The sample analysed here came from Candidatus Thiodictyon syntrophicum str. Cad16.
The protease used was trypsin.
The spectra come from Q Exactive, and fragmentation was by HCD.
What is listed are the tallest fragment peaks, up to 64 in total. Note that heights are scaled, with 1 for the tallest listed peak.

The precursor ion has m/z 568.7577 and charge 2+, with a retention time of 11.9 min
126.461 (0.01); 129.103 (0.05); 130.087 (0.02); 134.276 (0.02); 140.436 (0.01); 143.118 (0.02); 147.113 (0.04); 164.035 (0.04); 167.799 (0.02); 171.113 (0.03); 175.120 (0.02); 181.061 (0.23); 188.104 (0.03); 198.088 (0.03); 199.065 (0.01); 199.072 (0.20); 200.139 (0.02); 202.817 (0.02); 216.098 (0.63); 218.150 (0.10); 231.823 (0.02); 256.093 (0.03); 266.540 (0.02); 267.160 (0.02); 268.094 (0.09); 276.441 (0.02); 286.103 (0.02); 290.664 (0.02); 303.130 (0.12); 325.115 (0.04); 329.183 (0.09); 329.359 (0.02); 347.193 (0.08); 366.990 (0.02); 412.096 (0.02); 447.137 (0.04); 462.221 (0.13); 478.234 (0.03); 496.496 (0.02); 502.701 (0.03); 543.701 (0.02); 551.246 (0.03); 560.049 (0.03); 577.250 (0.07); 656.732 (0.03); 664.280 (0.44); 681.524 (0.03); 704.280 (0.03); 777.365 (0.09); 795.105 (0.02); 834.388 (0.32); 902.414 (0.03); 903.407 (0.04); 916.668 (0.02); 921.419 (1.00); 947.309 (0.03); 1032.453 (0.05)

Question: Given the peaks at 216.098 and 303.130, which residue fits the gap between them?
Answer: The two peaks differ by 87.032; this matches serine (S), residue mass 87.032.

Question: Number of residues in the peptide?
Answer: The peptide has 11 residues.

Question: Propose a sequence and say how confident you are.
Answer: {"SQSGLSDDEAK": "almost certain"}

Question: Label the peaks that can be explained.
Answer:
* 129.103 = y(1)-H2O
* 130.087 = y(1)-NH3
* 143.118 = int(GL-CO)
* 147.113 = y(1)
* 171.113 = int(GL)
* 188.104 = a(2)
* 198.088 = b(2)-H2O
* 199.072 = b(2)-NH3
* 200.139 = y(2)-H2O
* 216.098 = b(2)
* 218.150 = y(2)
* 286.103 = b(3)-NH3
* 303.130 = b(3)
* 329.183 = y(3)-H2O
* 347.193 = y(3)
* 447.137 = int(SDDE)
* 462.221 = y(4)
* 577.250 = y(5)
* 664.280 = y(6)
* 777.365 = y(7)
* 834.388 = y(8)
* 903.407 = y(9)-H2O
* 921.419 = y(9)
* 1032.453 = y(10)-NH3

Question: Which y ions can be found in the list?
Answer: y1, y2, y3, y4, y5, y6, y7, y8 and y9.

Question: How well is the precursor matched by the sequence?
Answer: With a calculated m/z of 568.7569, the error comes to +1.4 ppm.